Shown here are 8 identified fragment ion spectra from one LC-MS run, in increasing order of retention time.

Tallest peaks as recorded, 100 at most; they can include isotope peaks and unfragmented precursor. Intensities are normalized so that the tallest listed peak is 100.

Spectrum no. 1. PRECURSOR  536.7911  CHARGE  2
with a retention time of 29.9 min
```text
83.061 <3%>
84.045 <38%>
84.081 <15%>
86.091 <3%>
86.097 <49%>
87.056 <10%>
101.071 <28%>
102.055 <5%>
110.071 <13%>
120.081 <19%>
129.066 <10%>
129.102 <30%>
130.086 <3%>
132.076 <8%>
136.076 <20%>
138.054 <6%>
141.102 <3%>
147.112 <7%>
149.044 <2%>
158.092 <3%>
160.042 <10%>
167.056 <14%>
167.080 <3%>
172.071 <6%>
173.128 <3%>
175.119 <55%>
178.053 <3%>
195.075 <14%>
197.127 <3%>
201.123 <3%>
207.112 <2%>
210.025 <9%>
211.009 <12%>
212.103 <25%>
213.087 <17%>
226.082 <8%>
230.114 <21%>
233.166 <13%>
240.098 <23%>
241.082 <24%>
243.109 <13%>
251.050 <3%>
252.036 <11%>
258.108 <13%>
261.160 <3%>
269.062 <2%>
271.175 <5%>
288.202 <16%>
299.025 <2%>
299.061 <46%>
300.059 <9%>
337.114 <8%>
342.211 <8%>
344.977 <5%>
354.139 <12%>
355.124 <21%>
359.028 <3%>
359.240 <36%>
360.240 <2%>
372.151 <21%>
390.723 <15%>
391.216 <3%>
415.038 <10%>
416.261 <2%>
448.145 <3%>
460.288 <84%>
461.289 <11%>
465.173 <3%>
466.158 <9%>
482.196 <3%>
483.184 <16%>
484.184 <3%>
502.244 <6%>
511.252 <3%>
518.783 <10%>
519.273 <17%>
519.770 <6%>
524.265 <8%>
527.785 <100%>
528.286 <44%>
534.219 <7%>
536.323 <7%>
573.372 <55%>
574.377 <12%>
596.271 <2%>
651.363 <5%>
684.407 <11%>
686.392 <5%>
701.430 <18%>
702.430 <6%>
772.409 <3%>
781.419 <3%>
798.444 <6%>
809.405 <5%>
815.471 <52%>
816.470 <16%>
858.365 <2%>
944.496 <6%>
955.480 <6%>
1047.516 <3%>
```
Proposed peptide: QENQLTAIR
Match confidence: 99%
Calculated mass: 1071.5673 Da; Bonds covered: 7 of 8
Identified fragments: 527.79 -> p-H2O 2+, 460.29 -> y4, 573.37 -> y5, 175.12 -> y1, 815.47 -> y7, 86.10 -> imm. L/I, 528.29 -> p-H2O 2+ M+1, 84.05 -> imm. E-H2O, 359.24 -> y3, 101.07 -> a1, 241.08 -> b2-NH3, 240.10 -> b2-H2O, 355.12 -> b3-NH3, 230.11 -> a2, 372.15 -> b3, 701.43 -> y6, 816.47 -> y7 M+1, 483.18 -> b4-NH3, 288.20 -> y2, 258.11 -> b2, 243.11 -> int. NQ, 574.38 -> y5 M+1, 354.14 -> b3-H2O, 461.29 -> y4 M+1, 684.41 -> y6-NH3, 87.06 -> imm. N, 342.21 -> y3-NH3, 798.44 -> y7-NH3, 702.43 -> y6 M+1, 102.06 -> imm. E, 271.18 -> y2-NH3, 482.20 -> b4-H2O, 484.18 -> b4-NH3 M+1, 158.09 -> y1-NH3, 360.24 -> y3 M+1, 596.27 -> b5-NH3

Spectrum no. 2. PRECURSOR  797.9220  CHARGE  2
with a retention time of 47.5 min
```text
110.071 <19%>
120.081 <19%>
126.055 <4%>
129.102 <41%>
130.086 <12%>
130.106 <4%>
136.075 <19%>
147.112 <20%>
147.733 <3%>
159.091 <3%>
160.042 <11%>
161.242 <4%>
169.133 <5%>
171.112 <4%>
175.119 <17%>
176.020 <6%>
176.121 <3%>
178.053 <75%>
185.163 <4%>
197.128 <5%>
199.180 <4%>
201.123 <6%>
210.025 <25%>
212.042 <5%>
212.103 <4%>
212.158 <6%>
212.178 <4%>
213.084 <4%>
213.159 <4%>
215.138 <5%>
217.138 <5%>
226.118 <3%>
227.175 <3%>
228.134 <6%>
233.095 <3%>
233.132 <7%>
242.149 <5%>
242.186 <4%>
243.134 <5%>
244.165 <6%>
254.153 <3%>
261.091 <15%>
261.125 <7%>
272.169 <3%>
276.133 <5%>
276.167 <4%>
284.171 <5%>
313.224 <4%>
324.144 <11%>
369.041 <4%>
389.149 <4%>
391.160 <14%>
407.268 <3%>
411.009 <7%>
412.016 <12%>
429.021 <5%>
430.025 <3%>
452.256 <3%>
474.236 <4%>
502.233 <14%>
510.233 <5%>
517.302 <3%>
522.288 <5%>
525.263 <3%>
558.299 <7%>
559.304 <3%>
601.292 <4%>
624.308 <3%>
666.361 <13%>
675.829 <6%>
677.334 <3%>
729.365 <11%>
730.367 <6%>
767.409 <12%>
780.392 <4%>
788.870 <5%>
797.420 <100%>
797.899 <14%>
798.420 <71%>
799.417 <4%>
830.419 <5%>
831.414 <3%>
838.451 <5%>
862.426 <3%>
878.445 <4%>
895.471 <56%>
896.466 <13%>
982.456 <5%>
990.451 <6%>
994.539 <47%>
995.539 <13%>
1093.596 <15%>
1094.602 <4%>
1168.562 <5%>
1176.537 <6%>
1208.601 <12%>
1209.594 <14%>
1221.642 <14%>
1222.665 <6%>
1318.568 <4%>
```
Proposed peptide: MEIGAVVGATPASHVR
Match confidence: 99%
Calculated mass: 1593.8297 Da; Bonds covered: 9 of 15
Identified fragments: 895.47 -> y9, 994.54 -> y10, 110.07 -> imm. H, 175.12 -> y1, 1093.60 -> y11, 261.09 -> b2, 502.23 -> b5, 1221.64 -> y13, 995.54 -> y10 M+1, 896.47 -> y9 M+1, 666.36 -> y6, 767.41 -> y7, 228.13 -> int. GAV, 838.45 -> y8, 242.15 -> int. IGA, 474.24 -> a5, 1094.60 -> y11 M+1, 601.29 -> b6, 878.45 -> y9-NH3, 233.10 -> a2, 176.12 -> y1 M+1

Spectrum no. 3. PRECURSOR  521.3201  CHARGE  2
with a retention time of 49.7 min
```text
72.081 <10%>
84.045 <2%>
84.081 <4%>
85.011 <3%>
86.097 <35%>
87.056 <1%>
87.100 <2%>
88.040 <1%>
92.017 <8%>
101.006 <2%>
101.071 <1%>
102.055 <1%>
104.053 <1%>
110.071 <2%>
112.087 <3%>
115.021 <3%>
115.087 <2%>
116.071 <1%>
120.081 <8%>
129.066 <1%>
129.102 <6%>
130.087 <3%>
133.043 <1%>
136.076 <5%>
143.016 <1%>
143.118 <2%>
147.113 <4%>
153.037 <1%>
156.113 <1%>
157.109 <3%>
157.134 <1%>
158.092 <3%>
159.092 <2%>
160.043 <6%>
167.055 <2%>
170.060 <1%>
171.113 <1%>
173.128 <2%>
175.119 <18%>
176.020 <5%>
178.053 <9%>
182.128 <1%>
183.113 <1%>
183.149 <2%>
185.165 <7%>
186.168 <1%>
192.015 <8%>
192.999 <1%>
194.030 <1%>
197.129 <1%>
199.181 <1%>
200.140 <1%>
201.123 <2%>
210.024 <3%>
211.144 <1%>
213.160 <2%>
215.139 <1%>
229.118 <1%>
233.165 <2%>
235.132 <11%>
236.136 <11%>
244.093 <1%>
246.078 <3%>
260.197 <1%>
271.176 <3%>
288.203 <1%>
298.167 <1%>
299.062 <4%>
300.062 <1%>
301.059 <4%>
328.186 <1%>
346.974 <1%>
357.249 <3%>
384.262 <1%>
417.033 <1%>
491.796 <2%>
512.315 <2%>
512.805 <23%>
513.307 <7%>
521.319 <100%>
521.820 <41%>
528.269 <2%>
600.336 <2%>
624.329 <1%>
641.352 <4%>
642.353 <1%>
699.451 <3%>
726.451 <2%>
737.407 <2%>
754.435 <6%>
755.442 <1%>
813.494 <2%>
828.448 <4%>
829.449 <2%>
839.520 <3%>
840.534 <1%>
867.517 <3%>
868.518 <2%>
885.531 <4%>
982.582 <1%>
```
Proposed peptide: RWNALLLR
Match confidence: 99%
Calculated mass: 1040.6243 Da; Bonds covered: 6 of 7
Identified fragments: 521.32 -> p 2+, 521.82 -> p 2+ M+1, 86.10 -> imm. L/I, 512.81 -> p-NH3 2+, 175.12 -> y1, 513.31 -> p-NH3 2+ M+1, 754.44 -> b6, 885.53 -> y7, 641.35 -> b5, 157.11 -> y1-H2O, 158.09 -> y1-NH3, 839.52 -> a7, 867.52 -> b7, 271.18 -> y2-NH3, 112.09 -> imm. R-NH3, 699.45 -> y6, 159.09 -> imm. W, 737.41 -> b6-NH3, 528.27 -> b4, 512.32 -> p-H2O 2+, 87.10 -> imm. L/I M+1, 868.52 -> b7 M+1, 384.26 -> y3-NH3, 624.33 -> b5-NH3, 288.20 -> y2, 755.44 -> b6 M+1, 642.35 -> b5 M+1, 87.06 -> imm. N

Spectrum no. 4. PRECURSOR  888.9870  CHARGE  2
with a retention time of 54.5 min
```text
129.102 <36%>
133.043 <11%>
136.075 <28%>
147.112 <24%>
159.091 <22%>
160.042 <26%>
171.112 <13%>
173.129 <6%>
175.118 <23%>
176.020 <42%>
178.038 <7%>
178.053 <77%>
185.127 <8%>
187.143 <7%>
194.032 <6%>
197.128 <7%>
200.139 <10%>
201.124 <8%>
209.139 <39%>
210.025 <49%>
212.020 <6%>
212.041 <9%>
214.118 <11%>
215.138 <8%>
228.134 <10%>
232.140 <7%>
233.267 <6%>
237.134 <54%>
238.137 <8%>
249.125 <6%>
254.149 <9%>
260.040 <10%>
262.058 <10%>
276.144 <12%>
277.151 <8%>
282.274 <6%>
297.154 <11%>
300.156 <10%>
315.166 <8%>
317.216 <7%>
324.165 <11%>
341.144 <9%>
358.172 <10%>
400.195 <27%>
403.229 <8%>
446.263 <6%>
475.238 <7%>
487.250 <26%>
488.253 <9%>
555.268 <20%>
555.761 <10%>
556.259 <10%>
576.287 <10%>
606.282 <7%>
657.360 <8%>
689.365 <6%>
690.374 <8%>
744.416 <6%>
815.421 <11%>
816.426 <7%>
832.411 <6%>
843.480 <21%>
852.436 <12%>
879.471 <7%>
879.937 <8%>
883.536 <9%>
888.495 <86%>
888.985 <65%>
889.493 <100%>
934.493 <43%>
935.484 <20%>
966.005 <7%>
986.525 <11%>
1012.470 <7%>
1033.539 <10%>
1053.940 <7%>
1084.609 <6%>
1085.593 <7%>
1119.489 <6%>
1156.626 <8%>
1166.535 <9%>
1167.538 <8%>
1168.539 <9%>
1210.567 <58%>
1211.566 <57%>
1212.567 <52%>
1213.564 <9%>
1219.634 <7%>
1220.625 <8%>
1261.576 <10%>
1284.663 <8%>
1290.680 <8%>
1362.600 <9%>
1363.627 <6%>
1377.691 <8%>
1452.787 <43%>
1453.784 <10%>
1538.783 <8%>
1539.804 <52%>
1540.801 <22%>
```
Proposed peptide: KASLSASVVPVEYEGIK
Match confidence: 90%
Calculated mass: 1775.9669 Da; Bonds covered: 9 of 16
Identified fragments: 889.49 -> p 2+ M+1, 888.99 -> p 2+, 934.49 -> y8, 129.10 -> y1-H2O, 136.08 -> imm. Y, 147.11 -> y1, 843.48 -> b9, 1033.54 -> y9, 200.14 -> b2, 657.36 -> b13-H2O 2+, 1290.68 -> y12, 1377.69 -> y13, 1219.63 -> y11, 317.22 -> y3, 689.37 -> y13 2+, 744.42 -> b8, 446.26 -> y4

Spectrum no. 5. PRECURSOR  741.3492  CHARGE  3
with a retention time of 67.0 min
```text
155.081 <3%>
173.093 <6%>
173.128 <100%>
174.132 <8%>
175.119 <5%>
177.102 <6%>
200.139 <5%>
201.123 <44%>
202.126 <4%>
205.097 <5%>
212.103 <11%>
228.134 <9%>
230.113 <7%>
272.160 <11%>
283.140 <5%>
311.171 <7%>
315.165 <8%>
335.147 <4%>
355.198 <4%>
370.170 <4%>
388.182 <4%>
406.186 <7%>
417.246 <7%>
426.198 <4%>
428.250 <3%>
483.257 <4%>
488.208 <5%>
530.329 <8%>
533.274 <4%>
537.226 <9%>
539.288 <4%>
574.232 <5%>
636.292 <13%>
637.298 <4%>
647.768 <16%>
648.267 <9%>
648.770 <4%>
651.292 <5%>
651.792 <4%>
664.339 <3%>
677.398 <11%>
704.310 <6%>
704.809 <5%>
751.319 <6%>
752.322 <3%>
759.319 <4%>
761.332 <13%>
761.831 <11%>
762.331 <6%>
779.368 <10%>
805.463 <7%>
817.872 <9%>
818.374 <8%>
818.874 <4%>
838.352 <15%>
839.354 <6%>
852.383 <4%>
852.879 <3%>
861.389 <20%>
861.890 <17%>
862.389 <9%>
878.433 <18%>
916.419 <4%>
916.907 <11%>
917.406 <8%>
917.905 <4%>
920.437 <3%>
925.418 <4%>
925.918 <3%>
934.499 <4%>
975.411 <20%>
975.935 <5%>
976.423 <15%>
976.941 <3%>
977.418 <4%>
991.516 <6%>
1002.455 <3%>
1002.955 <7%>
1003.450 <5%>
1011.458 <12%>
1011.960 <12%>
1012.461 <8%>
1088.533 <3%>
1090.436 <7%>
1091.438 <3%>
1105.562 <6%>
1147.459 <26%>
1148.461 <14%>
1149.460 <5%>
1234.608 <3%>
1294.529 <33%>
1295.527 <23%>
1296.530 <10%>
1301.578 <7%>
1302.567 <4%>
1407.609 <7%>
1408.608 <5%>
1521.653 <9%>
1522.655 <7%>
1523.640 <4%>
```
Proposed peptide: TVATQSLNIFGDHSDVMAC[+57.0215]R
Match confidence: 99%
Calculated mass: 2221.0256 Da; Bonds covered: 18 of 19
Identified fragments: 173.13 -> a2, 201.12 -> b2, 1294.53 -> y11, 1147.46 -> y10, 1295.53 -> y11 M+1, 975.41 -> y8, 861.39 -> y15 2+, 861.89 -> y15 2+ M+1, 647.77 -> y11 2+, 838.35 -> y7, 1148.46 -> y10 M+1, 761.33 -> y13 2+, 636.29 -> y5, 1011.46 -> y18 2+, 1011.96 -> y18 2+ M+1, 761.83 -> y13 2+ M+1, 212.10 -> int. TQ-H2O, 916.91 -> y16-NH3 2+, 272.16 -> b3, 1296.53 -> y11 M+2, 648.27 -> y11 2+ M+1, 537.23 -> y4, 1521.65 -> y13, 817.87 -> y14 2+, 862.39 -> y15 2+ M+2, 228.13 -> int. LN, 315.17 -> int. SLN, 818.37 -> y14 2+ M+1, 1012.46 -> y18 2+ M+2, 917.41 -> y16-NH3 2+ M+1, 174.13 -> a2 M+1, 1407.61 -> y12, 1090.44 -> y9, 406.19 -> y3, 1002.96 -> y18-NH3 2+, 1522.66 -> y13 M+1, 230.11 -> int. TQ, 704.31 -> y12 2+, 177.10 -> int. FG-CO, 751.32 -> y6, 762.33 -> y13 2+ M+2, 839.35 -> y7 M+1, 173.09 -> int. AT, 574.23 -> y10 2+, 704.81 -> y12 2+ M+1, 200.14 -> int. LN-CO, 205.10 -> int. FG, 1408.61 -> y12 M+1, 1003.45 -> y18-NH3 2+ M+1, 975.94 -> y17 2+, 488.21 -> y8 2+, 1149.46 -> y10 M+2, 175.12 -> y1, 637.30 -> y5 M+1, 917.91 -> y16-NH3 2+ M+2, 202.13 -> b2 M+1, 483.26 -> b5-H2O, 388.18 -> int. ATQS, 818.87 -> y14 2+ M+2, 852.38 -> y15-H2O 2+, 916.42 -> y16-H2O 2+, 925.42 -> y16 2+, 335.15 -> y2, 355.20 -> b4-H2O, 648.77 -> y11 2+ M+2, 155.08 -> int. AT-H2O, 852.88 -> y15-H2O 2+ M+1, 1002.46 -> y18-H2O 2+, 1091.44 -> y9 M+1, 428.25 -> int. SLNI, 925.92 -> y16 2+ M+1, 752.32 -> y6 M+1

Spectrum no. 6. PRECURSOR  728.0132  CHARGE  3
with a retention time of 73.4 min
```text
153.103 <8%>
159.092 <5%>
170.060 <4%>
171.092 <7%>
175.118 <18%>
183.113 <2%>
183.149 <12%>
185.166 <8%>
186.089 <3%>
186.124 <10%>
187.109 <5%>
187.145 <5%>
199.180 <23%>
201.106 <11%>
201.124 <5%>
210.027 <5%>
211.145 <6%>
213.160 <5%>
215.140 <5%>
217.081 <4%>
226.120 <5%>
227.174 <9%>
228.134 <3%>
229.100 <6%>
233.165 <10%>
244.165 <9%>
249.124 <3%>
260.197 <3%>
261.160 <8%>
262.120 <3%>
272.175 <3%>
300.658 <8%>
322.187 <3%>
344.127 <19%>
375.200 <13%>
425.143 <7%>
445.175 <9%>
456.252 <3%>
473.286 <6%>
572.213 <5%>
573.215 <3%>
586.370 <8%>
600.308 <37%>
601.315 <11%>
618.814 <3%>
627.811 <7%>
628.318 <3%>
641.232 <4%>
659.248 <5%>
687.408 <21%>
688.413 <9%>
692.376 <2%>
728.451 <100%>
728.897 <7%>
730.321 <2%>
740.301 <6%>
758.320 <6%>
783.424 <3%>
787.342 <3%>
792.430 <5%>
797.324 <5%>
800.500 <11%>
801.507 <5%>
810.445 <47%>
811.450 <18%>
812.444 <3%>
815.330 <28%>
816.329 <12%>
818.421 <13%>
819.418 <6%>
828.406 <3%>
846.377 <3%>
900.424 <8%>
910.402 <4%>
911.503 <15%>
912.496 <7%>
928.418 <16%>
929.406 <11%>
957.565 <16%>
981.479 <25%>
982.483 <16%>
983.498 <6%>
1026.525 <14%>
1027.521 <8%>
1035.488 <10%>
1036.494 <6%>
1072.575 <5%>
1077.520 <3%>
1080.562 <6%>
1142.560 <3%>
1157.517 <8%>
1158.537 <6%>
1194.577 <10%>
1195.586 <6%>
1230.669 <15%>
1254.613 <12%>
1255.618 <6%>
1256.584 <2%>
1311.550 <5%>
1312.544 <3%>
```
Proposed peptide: DGHDFSVGIPMDTPIPQAER
Match confidence: 99%
Calculated mass: 2181.0161 Da; Bonds covered: 12 of 19
Identified fragments: 810.45 -> y7, 600.31 -> y5, 815.33 -> b8, 344.13 -> int. PMD, 811.45 -> y7 M+1, 175.12 -> y1, 928.42 -> b9, 911.50 -> y8, 1026.53 -> y9, 375.20 -> y3, 1254.61 -> y11, 816.33 -> b8 M+1, 601.32 -> y5 M+1, 445.18 -> int. PMDT, 300.66 -> y5 2+, 1027.52 -> y9 M+1, 900.42 -> a9, 425.14 -> b4, 627.81 -> y11 2+, 1255.62 -> y11 M+1, 740.30 -> b7-H2O, 758.32 -> b7, 797.32 -> b8-H2O, 572.21 -> b5, 659.25 -> b6, 792.43 -> y7-H2O, 910.40 -> b9-H2O, 641.23 -> b6-H2O, 618.81 -> y11-H2O 2+, 787.34 -> a8, 628.32 -> y11 2+ M+1, 573.22 -> b5 M+1, 456.25 -> y8 2+, 730.32 -> a7

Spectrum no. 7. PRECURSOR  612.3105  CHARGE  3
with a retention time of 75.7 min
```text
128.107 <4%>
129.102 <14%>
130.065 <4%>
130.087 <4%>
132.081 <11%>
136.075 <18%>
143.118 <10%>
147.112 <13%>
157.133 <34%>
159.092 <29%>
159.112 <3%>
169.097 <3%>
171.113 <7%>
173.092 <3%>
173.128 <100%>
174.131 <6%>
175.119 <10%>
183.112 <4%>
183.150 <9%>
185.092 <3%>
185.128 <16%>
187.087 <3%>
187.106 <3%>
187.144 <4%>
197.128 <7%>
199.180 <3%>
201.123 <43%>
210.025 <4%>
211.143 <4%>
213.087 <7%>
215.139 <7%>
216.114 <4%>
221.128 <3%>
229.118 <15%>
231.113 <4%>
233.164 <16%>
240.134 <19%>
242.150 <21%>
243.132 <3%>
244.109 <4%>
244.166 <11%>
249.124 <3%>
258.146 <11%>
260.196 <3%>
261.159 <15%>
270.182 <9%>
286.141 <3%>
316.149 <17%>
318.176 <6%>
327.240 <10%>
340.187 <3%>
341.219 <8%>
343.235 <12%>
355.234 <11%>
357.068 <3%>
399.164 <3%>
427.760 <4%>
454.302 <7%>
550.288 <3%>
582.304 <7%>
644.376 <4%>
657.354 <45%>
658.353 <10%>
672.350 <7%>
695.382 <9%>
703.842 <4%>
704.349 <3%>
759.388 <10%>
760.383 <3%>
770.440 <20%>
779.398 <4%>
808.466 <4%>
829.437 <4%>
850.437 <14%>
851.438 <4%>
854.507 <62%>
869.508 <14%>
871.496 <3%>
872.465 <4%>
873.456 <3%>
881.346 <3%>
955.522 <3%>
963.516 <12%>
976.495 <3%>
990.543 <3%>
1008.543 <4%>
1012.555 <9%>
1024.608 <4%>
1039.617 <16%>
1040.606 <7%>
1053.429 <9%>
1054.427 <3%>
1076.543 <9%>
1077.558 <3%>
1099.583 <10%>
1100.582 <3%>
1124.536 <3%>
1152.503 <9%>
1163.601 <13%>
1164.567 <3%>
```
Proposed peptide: SIDLGWSGFISHQM[+15.9949]LK
Match confidence: 99%
Calculated mass: 1833.9084 Da; Bonds covered: 9 of 15
Identified fragments: 173.13 -> a2, 201.12 -> b2, 159.09 -> imm. W, 316.15 -> b3, 129.10 -> y1-H2O, 1163.60 -> y10, 147.11 -> y1, 343.24 -> y3-CH4SO, 759.39 -> y6, 1099.58 -> y10-CH4SO, 1076.54 -> b10, 1012.56 -> y9-CH4SO, 695.38 -> y6-CH4SO, 672.35 -> y5, 582.30 -> y10 2+, 174.13 -> a2 M+1, 808.47 -> y7-CH4SO, 130.09 -> y1-NH3, 872.47 -> y7, 703.84 -> y12 2+, 183.11 -> b2-H2O, 1100.58 -> y10-CH4SO M+1, 760.38 -> y13 2+, 704.35 -> y12 2+ M+1, 286.14 -> int. DLG, 260.20 -> y2
Probable co-eluting peptide: AIGLVIPELNGK/2 at m/z 612.37, with 185.13 -> b2, 242.15 -> b3, 318.18 -> y3, 355.23 -> b4, 454.30 -> b5, 657.35 -> y6, 770.44 -> y7, 869.51 -> y8, 1039.62 -> y10

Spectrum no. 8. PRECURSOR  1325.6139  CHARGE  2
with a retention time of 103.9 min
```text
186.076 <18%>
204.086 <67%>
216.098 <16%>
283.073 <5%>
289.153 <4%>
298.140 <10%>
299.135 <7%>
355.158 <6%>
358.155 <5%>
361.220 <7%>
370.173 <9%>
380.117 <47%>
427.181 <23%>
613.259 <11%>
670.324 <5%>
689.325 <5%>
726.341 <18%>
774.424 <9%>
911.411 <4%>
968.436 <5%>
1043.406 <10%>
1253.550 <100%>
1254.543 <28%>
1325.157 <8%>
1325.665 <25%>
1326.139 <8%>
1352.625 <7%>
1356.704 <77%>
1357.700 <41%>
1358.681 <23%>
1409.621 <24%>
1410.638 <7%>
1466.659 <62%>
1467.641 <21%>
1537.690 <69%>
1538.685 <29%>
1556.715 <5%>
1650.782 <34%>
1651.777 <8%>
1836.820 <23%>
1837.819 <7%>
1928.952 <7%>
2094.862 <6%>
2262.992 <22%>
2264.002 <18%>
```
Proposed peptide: NTTAPAEEWIAGGVPITMMMNMER
Match confidence: 90%
Calculated mass: 2649.2059 Da; Bonds covered: 9 of 23
Identified fragments: 1253.55 -> y10, 1537.69 -> y14, 1466.66 -> y13, 1650.78 -> y15, 1538.69 -> y14 M+1, 1254.54 -> y10 M+1, 1409.62 -> y12, 427.18 -> int. PAEE, 2262.99 -> y20, 726.34 -> int. PAEEWI, 2264.00 -> y20 M+1, 216.10 -> b2, 613.26 -> int. PAEEW, 298.14 -> int. PAE, 1043.41 -> y8, 370.17 -> b4-H2O, 1651.78 -> y15 M+1, 1352.63 -> y11, 299.14 -> b3-H2O, 289.15 -> a3

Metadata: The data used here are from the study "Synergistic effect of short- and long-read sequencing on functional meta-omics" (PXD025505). The study compares short-read, long-read and hybrid metagenomic assemblies for gene and protein prediction. For one human fecal sample from a healthy volunteer, metatranscriptomic and metaproteomic data were used to check the metagenome-based protein predictions. The single metaproteomic run is searched against the predicted protein databases. The sample: organism: human gut metagenome; material: feces; clinical group: healthy; extract: protein fraction from sequential DNA/RNA/protein extraction, in-gel tryptic digest. Digestion enzyme: trypsin. Instrument | Q Exactive HF.